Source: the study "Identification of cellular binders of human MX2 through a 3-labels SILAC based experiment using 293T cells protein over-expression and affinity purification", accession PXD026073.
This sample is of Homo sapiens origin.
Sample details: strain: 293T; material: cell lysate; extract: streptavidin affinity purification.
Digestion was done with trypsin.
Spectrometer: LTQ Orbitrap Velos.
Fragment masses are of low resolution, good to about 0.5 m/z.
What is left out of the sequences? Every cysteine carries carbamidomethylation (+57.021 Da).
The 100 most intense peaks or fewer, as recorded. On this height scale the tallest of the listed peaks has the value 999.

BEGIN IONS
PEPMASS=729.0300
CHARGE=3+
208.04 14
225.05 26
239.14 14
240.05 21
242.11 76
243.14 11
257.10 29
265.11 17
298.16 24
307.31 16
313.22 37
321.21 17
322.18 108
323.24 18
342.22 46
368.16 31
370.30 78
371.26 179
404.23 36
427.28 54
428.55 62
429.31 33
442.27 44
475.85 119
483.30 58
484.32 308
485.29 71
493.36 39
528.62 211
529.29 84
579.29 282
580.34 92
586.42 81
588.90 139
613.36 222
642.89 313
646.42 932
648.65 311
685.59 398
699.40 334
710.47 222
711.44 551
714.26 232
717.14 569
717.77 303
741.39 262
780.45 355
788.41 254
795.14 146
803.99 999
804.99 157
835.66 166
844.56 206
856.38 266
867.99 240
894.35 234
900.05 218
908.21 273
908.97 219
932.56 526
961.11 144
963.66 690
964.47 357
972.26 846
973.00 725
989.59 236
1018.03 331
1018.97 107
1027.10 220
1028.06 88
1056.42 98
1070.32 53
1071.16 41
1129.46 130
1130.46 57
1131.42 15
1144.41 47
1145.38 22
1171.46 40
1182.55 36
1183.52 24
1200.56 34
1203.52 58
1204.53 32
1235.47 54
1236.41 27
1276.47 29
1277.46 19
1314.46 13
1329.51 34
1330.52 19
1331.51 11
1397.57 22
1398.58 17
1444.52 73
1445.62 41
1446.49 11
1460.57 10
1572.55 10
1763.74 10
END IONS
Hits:
  LQQQQR[+6.0201]PEDAEDGAEGGGK[+4.0251]R[+6.0201], 90%
Formula: C74[13C]12H137[2H]4N31O35
Monoisotopic mass: 2184.0860 Da
Share of listed intensity explained: 38%
Bonds covered: 13 of 19
Organism: Homo sapiens
Residues whose order the peaks leave open: L1-Q2, P7-E8, G13-A14, K19-R20
Annotated peaks: 972.26 (y18++), 963.66 (y18-H2O++), 780.45 (y15++), 699.40 (y14++), 648.65 (y18+++), 484.32 (y5), 908.21 (b17++ or y17++), 856.38 (y9), 741.39 (y8), 788.41 (b6), 714.26 (b12-NH3++ or b12-H2O++), 613.36 (y6), 528.62 (y11++), 844.56 (y16++), 371.26 (y8++), 835.66 (y16-H2O++), 1129.46 (b9), 1056.42 (y11), 586.42 (y12++), 242.11 (b2), 1444.52 (b12), 485.29 (y5 M+1), 1130.46 (b9 M+1), 427.28 (y4), 342.22 (a3), 1445.62 (b12 M+1), 1171.46 (y12), 493.36 (y10++), 313.22 (y2), 1182.55 (b10-H2O), 1200.56 (b10), 1329.51 (b11), 225.05 (b2-NH3), 1397.57 (y14), 1330.52 (b11 M+1), 1398.58 (y14 M+1)